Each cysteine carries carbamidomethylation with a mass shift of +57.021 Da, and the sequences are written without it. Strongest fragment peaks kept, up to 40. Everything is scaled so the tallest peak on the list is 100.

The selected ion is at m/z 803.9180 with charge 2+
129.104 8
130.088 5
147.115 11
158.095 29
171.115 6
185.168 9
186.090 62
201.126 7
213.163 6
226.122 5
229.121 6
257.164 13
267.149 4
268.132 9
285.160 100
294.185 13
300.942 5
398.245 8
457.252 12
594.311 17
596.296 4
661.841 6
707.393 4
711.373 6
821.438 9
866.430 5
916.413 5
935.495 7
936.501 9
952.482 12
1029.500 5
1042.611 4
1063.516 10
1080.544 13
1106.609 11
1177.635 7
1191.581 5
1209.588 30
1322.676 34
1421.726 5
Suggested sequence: NAVIEQMNLHYFK, secure, 99%
Modified residues: none; Calculated monoisotopic mass: 1605.7973 Da; Mass error: +15.0 ppm
Peak annotations:
* 129.104 = y1-H2O
* 130.088 = y1-NH3
* 147.115 = y1
* 158.095 = a2
* 171.115 = int. AV
* 185.168 = int. VI-CO
* 186.090 = b2
* 213.163 = int. VI
* 257.164 = a3
* 267.149 = b3-H2O
* 268.132 = b3-NH3
* 285.160 = b3
* 294.185 = y2
* 398.245 = b4
* 457.252 = y3
* 594.311 = y4
* 596.296 = y9-H2O^2
* 661.841 = y10^2
* 707.393 = y5
* 711.373 = y11^2
* 821.438 = y6
* 952.482 = y7
* 1063.516 = y8-NH3
* 1080.544 = y8
* 1191.581 = y9-H2O
* 1209.588 = y9
* 1322.676 = y10

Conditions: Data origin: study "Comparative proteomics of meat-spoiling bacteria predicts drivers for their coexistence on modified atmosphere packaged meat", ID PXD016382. Sample details: material: bacterial cells; medium: meat simulation medium; time: exponential growth phase. Proteolytic enzyme: trypsin. Spectra were recorded on Q Exactive HF-X using HCD fragmentation.